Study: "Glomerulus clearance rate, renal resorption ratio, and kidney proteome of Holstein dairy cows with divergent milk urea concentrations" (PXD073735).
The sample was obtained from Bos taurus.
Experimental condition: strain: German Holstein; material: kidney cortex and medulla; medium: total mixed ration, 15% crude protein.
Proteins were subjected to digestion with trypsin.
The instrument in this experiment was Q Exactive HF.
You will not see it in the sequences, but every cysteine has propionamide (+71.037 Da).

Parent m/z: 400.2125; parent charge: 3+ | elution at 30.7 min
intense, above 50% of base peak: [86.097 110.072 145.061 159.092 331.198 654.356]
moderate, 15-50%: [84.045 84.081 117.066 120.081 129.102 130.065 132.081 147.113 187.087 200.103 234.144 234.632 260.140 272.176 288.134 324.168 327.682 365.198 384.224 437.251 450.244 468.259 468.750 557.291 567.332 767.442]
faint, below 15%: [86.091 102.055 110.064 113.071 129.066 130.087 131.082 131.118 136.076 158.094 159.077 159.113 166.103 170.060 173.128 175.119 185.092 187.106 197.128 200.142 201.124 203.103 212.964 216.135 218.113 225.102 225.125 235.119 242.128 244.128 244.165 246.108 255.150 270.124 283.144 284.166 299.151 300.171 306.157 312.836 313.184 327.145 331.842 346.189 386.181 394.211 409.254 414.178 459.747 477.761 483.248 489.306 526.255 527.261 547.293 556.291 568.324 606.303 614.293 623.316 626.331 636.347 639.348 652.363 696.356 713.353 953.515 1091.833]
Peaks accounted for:
immonium K-17 84.08
immonium L/I 86.10
immonium H 110.07
a2 117.07
y1-18 129.10
y1-17 130.09
int GT-28 131.08
b2 145.06
y1 147.11
int GT 159.08
immonium W 159.09
int SV-28 159.11
y3^2 166.10
int LS-28 173.13
int PS 185.09
int SV 187.11
int LS 201.12
y2-18 216.14
a3 218.11
y2 234.14
y4^2 234.63
int HP 235.12
b3 246.11
int TW-28 260.14
int TW-18 270.12
int WL-28 272.18
y5^2 284.17
int TW 288.13
int WL 300.17
int SVH-18 306.16
y3-18 313.18
int SVH 324.17
y6^2 327.68
y3 331.20
y7^2 384.22
parent-18^3 394.21
b4-18 414.18
int LSVH 437.25
y4-18 450.24
y4 468.26
y8-17^2 468.75
b9^2 483.25
b5-18 527.26
y10-18^2 547.29
b6-18 614.29
y6-18 636.35
y6 654.36
y7 767.44
y8 953.52
ID: SGTWLSVHPSK, probability 99%
Mods: none
Formula: C54H83N15O16
Theoretical neutral mass: 1197.6142 Da
Cleavages seen: 9 of 10
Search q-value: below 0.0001
Protein's organism: Bos taurus